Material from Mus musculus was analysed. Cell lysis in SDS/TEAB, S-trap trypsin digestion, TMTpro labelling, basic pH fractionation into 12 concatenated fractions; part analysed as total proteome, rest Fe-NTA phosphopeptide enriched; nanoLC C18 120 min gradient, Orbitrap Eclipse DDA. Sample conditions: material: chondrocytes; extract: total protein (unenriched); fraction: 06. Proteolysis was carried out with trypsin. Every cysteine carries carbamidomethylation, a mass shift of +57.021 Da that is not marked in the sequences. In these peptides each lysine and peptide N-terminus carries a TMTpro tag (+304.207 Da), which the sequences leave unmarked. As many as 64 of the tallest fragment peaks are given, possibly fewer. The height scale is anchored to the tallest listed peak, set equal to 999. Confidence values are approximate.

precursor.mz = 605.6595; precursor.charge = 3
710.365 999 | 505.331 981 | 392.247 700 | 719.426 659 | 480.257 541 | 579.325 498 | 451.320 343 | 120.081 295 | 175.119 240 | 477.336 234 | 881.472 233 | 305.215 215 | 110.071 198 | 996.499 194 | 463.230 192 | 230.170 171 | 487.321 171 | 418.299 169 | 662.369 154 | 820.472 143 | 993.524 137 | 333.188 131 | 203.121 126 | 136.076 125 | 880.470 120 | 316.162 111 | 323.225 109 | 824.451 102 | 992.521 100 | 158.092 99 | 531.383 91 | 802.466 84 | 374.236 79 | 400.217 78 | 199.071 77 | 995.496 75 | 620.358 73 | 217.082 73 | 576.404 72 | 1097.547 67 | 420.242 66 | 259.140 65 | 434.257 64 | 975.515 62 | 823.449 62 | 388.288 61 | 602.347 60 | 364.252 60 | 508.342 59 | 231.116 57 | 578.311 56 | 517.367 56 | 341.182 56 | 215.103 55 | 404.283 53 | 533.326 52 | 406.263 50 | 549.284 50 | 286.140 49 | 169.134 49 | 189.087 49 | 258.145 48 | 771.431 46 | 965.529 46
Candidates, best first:
#1 SIVDTN[Deamidated]GIMVFGTR (0.99)
Modifications: deamidation on N6
Error: -0.1 ppm
Neutral mass: 1813.957 Da
Order not fixed by the main ion series: V3-D4, G12-T13
Peak assignments: 120.08 -> immonium F; 158.09 -> y1-NH3; 175.12 -> y1; 189.09 -> int. DT-CO; 199.07 -> int. DT-H2O; 203.12 -> int. MV-CO; 215.10 -> int. VD; 217.08 -> int. DT; 231.12 -> int. MV; 259.14 -> y2-NH3; 286.14 -> int. N[Deamidated]GI; 305.22 -> whole tag; 316.16 -> y3-NH3; 333.19 -> y3; 364.25 -> a1; 392.25 -> b1; 463.23 -> y4-NH3; 477.34 -> a2; 480.26 -> y4; 487.32 -> b2-H2O; 505.33 -> b2; 576.40 -> a3; 579.33 -> y5; 710.37 -> y6; 719.43 -> b4; 802.47 -> b5-H2O; 820.47 -> b5; 823.45 -> y7; 880.47 -> y8; 992.52 -> b7; 995.50 -> y9